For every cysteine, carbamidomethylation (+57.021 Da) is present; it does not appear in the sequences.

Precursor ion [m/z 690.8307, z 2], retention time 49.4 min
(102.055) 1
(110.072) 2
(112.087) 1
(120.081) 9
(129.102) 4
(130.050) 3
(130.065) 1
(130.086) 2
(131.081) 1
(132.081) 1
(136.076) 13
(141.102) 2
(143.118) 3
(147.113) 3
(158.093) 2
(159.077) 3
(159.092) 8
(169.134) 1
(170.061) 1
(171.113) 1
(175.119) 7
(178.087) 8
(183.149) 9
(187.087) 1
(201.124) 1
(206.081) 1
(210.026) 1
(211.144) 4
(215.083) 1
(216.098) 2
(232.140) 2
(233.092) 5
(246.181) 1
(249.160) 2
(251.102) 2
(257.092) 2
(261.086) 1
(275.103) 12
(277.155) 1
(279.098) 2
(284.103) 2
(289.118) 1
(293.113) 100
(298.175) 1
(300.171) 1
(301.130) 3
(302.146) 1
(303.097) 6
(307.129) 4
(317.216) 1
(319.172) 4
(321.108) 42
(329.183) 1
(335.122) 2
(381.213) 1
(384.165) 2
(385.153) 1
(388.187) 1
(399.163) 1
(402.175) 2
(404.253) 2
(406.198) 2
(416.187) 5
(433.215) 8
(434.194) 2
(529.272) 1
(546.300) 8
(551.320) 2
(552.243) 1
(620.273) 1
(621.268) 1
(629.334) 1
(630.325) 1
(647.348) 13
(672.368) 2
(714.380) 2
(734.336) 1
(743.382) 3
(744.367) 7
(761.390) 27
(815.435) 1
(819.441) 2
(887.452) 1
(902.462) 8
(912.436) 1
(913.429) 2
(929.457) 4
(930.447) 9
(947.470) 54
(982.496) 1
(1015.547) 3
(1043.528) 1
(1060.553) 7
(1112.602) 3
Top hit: [Acetyl]-DYIWNTLNSGR
Confidence: 99%
Also possible: none
Modified residues: acetylation on the N-terminus | Elemental formula: C61H89N17O20 | Precursor mass error: -0.1 ppm | Intensity explained: 69% | Precursor neutral mass: 1379.647 Da
Labelled peaks:
m/z 112.09: imm(R-NH3)
m/z 130.05: a1
m/z 136.08: imm(Y)
m/z 158.09: y1-NH3
m/z 159.09: imm(W)
m/z 175.12: y1
m/z 216.10: internal NT
m/z 232.14: y2
m/z 249.16: internal YI-CO
m/z 277.16: internal YI
m/z 293.11: a2
m/z 300.17: internal IW
m/z 301.13: internal WN
m/z 302.15: y3-NH3
m/z 303.10: b2-H2O
m/z 319.17: y3
m/z 321.11: b2
m/z 329.18: internal NTL
m/z 384.17: internal WNT-H2O
m/z 402.18: internal WNT
m/z 406.20: a3
m/z 433.22: y4
m/z 434.19: b3
m/z 529.27: y5-NH3
m/z 546.30: y5
m/z 620.27: b4
m/z 629.33: y6-H2O
m/z 630.33: y6-NH3
m/z 647.35: y6
m/z 743.38: y7-H2O
m/z 744.37: y7-NH3
m/z 761.39: y7
m/z 929.46: y8-H2O
m/z 947.47: y8
m/z 1043.53: y9-NH3
m/z 1060.55: y9

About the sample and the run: Organism: Homo sapiens. Sample conditions: material: ejaculated spermatozoa. Protease: trypsin. The spectra were recorded with HCD fragmentation.